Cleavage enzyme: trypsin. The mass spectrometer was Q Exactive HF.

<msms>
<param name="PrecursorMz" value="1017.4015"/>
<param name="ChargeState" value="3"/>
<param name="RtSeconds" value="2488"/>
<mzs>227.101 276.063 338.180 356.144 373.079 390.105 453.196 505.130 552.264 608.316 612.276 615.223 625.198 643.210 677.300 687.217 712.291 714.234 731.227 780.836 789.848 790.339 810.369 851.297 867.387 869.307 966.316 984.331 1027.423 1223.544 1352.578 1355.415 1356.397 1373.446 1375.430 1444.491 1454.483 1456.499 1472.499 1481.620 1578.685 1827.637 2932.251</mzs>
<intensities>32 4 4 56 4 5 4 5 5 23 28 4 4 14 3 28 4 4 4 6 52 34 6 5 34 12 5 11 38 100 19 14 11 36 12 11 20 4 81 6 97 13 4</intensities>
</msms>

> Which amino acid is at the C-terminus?
That is arginine (R).

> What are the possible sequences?
ESEHC[+57.0215]PEDC[+57.0215]NDVPEEPVC[+57.0215]GSDGNVYR, 99%

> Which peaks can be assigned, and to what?
y2 at 338.180, y5 at 608.316, y7 at 810.369, y8 at 867.387, y9 at 1027.423, y11 at 1223.544, y11^2+ at 612.276, y12 at 1352.578, y13 at 1481.620, y14 at 1578.685, y14^2+ at 789.848, b5 at 643.210, b7 at 869.307, b8 at 984.331, b11 at 1373.446, b11^2+ at 687.217, b12 at 1472.499, b15 at 1827.637, y14-H2O^2+ at 780.836, b5-H2O at 625.198, b7-H2O at 851.297, b8-H2O at 966.316, b11-H2O at 1355.415, b11-NH3 at 1356.397, b12-H2O at 1454.483, int(PE) at 227.101, int(DC[+57.0215]) at 276.063, int(PEE) at 356.144, int(DC[+57.0215]N) at 390.105, int(PEEP) at 453.196, int(DC[+57.0215]ND) at 505.130, int(PEEPV) at 552.264, int(PEEPVC[+57.0215]) at 712.291, int(PEDC[+57.0215]ND) at 731.227

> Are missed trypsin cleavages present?
Zero missed sites.

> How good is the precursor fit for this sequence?
The theoretical m/z is 1017.3993, which gives an error of +2.2 ppm.

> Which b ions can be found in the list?
b5, b7, b8, b11, b12 and b15.

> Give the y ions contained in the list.
y2, y5, y7, y8, y9, y11, y12, y13 and y14.